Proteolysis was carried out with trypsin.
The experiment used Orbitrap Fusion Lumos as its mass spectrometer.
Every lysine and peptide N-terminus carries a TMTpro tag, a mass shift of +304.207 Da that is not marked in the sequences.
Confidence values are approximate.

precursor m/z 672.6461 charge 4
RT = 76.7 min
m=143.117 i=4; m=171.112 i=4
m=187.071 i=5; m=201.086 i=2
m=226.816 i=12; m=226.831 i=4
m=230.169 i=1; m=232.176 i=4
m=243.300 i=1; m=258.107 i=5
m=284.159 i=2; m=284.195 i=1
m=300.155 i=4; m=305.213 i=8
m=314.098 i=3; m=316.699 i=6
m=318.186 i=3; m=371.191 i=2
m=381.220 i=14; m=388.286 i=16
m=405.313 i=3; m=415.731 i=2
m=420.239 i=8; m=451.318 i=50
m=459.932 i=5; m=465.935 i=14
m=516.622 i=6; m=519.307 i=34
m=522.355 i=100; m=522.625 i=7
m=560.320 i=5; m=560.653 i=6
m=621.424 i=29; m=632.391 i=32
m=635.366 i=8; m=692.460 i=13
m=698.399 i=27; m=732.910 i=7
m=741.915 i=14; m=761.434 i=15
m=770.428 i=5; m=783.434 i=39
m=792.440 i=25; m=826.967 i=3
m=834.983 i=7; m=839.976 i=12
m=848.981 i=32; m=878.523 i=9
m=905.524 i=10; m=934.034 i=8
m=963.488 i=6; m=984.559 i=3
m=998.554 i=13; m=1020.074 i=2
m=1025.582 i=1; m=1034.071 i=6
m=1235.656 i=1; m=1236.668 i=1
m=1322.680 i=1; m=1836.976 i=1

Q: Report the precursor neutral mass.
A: 2686.555 Da. Working: subtract the proton mass 1.00728 from the m/z, then multiply by 4.

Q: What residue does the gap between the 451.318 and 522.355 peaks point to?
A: Between the peaks lies a gap of 71.037, matching alanine (A), for which the residue mass is 71.037.

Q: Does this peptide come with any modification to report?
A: None to report.

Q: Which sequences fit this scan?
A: DVIESDKSTLLGEAVAK (0.99)

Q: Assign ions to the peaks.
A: 451.318 (y1 +K); 522.355 (y2 +A); 621.424 (y3 +V); 692.460 (y4 +A); 878.523 (y6 +GE); 420.239 (b1 +D); 519.307 (b2 +V); 632.391 (b3 +I); 761.434 (b4 +E); 963.488 (b6 +SD); 698.399 (b7(2+) +K); 741.915 (b8(2+) +S); 792.440 (b9(2+) +T); 848.981 (b10(2+) +L); 905.524 (b11(2+) +L); 934.034 (b12(2+) +G); 998.554 (b13(2+) +E); 1034.071 (b14(2+) +A); 1020.074 (y14-17(2+)); 732.910 (b8-18(2+)); 783.434 (b9-18(2+)); 839.976 (b10-18(2+)); 143.117 (int LG-28); 171.112 (int LG); 187.071 (int GE); 201.086 (int EA); 258.107 (int GEA); 284.195 (int LLG); 300.155 (int LGE); 371.191 (int LGEA); 635.366 (int SDK); 305.213 (tag ion)

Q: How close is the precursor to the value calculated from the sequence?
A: Theory gives m/z 672.6466; the error is then -0.8 ppm.

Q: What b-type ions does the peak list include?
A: b1, b2, b3, b4, b6, b7, b8, b9, b10, b11, b12, b13 and b14.

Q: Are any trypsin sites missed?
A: Yes, 1; the enzyme did not cut after K7.